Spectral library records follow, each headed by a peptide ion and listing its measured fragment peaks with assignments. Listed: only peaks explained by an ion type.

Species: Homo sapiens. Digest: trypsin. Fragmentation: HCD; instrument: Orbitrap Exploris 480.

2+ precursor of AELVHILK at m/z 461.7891
129.10, 100.0 y1-H2O | 130.09, 32.8 y1-NH3 | 147.11, 48.2 y1 | 173.09, 49.6 a2 | 201.09, 47.7 b2 | 260.20, 18.1 y2 | 373.28, 9.3 y3 | 510.34, 20.1 y4 |
550.30, 10.7 b5 | 722.49, 26.1 y6
Assignment confidence: 0.99